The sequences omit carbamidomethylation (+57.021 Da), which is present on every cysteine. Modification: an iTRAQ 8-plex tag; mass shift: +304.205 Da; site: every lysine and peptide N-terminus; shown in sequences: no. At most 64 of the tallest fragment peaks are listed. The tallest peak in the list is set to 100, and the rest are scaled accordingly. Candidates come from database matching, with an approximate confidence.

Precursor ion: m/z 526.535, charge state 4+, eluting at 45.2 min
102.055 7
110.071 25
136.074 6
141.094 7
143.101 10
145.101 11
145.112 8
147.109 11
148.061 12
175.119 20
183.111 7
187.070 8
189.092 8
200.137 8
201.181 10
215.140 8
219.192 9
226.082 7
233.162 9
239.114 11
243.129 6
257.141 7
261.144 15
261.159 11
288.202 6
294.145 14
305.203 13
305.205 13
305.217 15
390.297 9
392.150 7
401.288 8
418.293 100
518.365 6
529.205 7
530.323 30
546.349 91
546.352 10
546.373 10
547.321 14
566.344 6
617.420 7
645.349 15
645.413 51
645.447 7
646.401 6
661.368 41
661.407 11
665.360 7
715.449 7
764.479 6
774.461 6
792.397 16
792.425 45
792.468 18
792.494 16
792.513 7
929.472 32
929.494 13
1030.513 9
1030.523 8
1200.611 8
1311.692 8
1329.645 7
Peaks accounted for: 175.119 y1 +R | 288.202 y2 +L | 401.288 y3 +I | 530.323 y4 +E | 645.349 y5 +D | 792.425 y6 +F | 929.494 y7 +H | 1030.523 y8 +T | 1200.611 y10 +GL | 418.293 b1 +I | 661.368 b3 +EN | 774.461 b4 +I | 1311.692 y11-H2O | 390.297 a1 | 529.205 internal HFDE | 102.055 imm. E | 110.071 imm. H
First choice: IENIEGLTHFDEILR
Reliability: firm
Alternative assignments: none close
Mods: only the fixed ones
Explained intensity: 37%
Cleavages seen: 12 of 14
Measured neutral mass: 2102.111 Da
Order not fixed by the main ion series: E2-N3, G6-L7

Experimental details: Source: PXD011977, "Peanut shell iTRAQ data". The sample was prepared from Arachis hypogaea. The sample: run type: fraction series; material: shell; extract: high-pH reversed-phase peptide fraction; itraq channels: mixed treatment conditions. The protease used was trypsin. Tandem mass spectra were obtained on TripleTOF 5600.